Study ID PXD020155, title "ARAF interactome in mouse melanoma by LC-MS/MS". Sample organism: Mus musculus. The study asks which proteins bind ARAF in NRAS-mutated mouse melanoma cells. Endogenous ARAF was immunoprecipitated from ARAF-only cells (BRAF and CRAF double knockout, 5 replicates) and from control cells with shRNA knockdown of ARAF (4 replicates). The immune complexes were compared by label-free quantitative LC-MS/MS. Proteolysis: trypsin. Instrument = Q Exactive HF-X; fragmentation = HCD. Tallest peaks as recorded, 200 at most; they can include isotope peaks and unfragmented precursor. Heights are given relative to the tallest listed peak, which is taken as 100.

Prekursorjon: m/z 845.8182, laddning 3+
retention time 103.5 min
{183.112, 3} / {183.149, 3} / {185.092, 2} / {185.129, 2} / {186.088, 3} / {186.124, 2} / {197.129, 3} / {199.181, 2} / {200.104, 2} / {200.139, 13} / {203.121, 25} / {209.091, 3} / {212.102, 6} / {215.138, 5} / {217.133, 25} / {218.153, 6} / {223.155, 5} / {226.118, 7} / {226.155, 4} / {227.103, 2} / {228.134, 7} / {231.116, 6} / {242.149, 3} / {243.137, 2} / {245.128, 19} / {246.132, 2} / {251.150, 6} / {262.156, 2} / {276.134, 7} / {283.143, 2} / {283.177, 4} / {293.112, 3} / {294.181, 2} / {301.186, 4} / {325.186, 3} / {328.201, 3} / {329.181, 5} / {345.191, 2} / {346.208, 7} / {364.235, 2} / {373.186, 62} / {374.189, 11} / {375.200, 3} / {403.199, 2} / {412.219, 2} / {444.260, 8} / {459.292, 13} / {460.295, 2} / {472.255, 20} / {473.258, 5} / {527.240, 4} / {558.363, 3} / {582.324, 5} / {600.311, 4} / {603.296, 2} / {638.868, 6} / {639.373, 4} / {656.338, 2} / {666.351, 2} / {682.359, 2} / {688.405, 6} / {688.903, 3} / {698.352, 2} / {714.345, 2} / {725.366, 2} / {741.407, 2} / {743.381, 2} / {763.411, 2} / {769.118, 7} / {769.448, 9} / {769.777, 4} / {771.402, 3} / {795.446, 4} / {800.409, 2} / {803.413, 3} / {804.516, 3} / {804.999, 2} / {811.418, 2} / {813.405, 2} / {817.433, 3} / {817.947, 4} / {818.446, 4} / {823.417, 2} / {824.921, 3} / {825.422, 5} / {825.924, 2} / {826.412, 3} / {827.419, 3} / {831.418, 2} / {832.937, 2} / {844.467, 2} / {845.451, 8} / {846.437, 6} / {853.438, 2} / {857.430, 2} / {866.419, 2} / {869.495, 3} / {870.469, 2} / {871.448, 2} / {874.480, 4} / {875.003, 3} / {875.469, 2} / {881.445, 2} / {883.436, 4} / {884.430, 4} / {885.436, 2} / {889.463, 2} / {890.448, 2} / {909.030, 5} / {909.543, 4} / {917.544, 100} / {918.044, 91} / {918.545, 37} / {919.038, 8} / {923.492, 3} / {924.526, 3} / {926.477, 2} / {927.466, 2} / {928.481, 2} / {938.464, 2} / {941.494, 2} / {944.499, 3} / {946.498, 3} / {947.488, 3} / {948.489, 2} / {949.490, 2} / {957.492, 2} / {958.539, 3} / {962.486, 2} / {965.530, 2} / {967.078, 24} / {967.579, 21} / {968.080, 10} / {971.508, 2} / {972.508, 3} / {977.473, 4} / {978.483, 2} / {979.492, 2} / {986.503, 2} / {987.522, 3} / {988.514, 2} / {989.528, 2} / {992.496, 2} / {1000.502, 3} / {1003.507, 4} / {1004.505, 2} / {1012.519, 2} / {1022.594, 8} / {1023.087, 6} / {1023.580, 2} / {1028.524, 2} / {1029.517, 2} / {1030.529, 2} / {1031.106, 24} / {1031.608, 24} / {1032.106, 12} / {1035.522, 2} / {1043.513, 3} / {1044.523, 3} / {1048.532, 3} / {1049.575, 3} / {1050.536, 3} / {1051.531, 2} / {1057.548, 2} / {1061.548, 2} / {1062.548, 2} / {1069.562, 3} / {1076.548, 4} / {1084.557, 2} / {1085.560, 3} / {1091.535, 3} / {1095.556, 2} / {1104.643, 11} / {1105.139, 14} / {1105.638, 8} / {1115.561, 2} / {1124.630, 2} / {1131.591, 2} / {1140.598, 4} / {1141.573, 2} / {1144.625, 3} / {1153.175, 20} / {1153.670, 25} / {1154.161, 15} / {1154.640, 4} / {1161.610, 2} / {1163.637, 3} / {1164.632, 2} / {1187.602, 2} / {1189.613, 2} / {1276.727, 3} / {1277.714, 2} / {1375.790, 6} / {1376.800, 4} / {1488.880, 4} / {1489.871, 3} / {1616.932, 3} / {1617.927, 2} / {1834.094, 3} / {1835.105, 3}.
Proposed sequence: MVPFQVPEILRTPLENLVLQAK (good)
Modified residues: none
Error: +1.3 ppm
Matched intensity: 56%
Backbone bonds with an ion: 10 of 21
Species: Mus musculus
Assignments:
ion	m/z
y2-H2O	200.14
a2	203.12
y2	218.15
b2	231.12
int(QVP)	325.19
y3-H2O	328.20
y3-NH3	329.18
y3	346.21
int(PFQ)	373.19
int(PFQ) 13C	374.19
int(FQV)	375.20
y4	459.29
y4 13C	460.30
int(VPFQ)	472.26
int(VPFQ) 13C	473.26
y5	558.36
b5	603.30
int(PFQVPE)	698.35
y20^3+	769.12
y20^3+ 13C	769.45
y20^3+ 13C2	769.78
y16-NH3^2+	909.03
y16^2+	917.54
y16^2+ 13C	918.04
y16^2+ 13C2	918.55
y17^2+	967.08
y17^2+ 13C	967.58
y17^2+ 13C2	968.08
y18-NH3^2+	1022.59
y18-NH3^2+ 13C	1023.09
y18-NH3^2+ 13C2	1023.58
y18^2+	1031.11
y18^2+ 13C	1031.61
y18^2+ 13C2	1032.11
y19^2+	1104.64
y19^2+ 13C	1105.14
y19^2+ 13C2	1105.64
y20^2+	1153.18
y20^2+ 13C	1153.67
b10	1154.64
y16	1834.09
y16 13C	1835.11